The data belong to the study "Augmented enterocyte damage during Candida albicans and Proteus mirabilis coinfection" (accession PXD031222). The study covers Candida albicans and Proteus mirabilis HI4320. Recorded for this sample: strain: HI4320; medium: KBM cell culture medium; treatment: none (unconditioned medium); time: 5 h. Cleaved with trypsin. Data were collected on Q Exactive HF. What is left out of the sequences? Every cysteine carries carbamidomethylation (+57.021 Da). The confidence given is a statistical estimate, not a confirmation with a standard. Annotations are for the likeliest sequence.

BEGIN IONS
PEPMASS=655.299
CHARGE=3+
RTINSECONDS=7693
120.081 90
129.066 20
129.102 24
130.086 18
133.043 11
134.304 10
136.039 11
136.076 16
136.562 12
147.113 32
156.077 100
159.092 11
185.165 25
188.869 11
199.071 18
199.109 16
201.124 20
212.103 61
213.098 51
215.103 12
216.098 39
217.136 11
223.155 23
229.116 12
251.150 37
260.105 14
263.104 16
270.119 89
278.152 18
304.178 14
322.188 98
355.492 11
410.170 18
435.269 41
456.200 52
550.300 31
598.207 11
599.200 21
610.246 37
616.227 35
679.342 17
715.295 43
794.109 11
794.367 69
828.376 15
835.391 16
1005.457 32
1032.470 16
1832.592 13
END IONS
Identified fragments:
y1	156.08
b3	322.19
y3	270.12
b7	794.37
internal PN	212.10
y4	456.20
y2	213.10
y6	715.30
b4	435.27
internal LH	251.15
y5	616.23
b9	1005.46
b5	550.30
internal LH-CO	223.16
internal ID-CO	201.12
b6	679.34
y7	828.38
internal VC	260.11
b3-H2O	304.18
internal ID	229.12
immonium C(cam)	133.04
immonium W	159.09
Proposed peptide: ALHIDEDPNMIVCWGGH
P(correct): 99%
Calculated mass: 1962.8717 Da; Intensity explained: 61%; Bonds covered: 13 of 16; From protein: Pyrimidine/purine nucleotide 5'-monophosphate nucleosidase (PMI2297, B4F2E5); Residues: 141-157; Taxon: Proteus mirabilis; Neutral mass: 1962.875 Da